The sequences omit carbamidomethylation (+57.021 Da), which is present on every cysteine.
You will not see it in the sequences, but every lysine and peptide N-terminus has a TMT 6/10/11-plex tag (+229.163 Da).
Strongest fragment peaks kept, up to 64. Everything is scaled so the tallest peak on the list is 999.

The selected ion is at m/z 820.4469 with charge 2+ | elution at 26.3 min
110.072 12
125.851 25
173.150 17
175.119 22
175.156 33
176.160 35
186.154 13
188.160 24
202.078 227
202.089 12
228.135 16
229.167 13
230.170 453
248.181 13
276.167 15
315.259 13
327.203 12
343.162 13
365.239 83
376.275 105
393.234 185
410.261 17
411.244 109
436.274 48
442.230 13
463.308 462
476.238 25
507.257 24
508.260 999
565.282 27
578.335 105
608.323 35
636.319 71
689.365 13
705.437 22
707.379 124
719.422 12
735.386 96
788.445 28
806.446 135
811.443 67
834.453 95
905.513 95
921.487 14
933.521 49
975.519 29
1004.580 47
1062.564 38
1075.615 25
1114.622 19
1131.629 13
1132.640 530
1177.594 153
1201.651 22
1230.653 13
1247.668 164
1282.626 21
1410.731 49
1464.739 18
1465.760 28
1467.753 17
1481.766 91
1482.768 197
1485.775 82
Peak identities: 376.275 y1 +K, 463.308 y2 +S, 578.335 y3 +D, 707.379 y4 +E, 806.446 y5 +V, 905.513 y6 +V, 1004.580 y7 +V, 1075.615 y8 +A, 1132.640 y9 +G, 1247.668 y10 +N[Deamidated], 393.234 b1 +Y, 508.260 b2 +N[Deamidated], 565.282 b3 +G, 636.319 b4 +A, 735.386 b5 +V, 834.453 b6 +V, 933.521 b7 +V, 1062.564 b8 +E, 1177.594 b9 +D, 689.365 y4-H2O, 1114.622 y9-H2O, 365.239 a1, 608.323 a4, 811.443 p-H2O++, 228.135 internal GAV, 327.203 internal GAVV, 343.162 internal N[Deamidated]GAV, 230.170 tag ion
Leading candidate: YN[Deamidated]GAVVVEDSK
Estimated confidence: firm
Molecular formula: C67[13C]8H120N14[15N]2O24; Error: -4.8 ppm; Explained intensity: 76%; Stretches of unproven order: none

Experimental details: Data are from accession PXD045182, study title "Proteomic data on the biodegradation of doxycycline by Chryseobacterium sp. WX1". Origin (species): Chryseobacterium sp. P567. Recorded for this sample: strain: WX1; material: cells; time: 24 h; medium: doxycycline degradation medium. The peptides come from proteins digested with trypsin. Mass spectrometer Orbitrap Exploris 480, fragmentation HCD.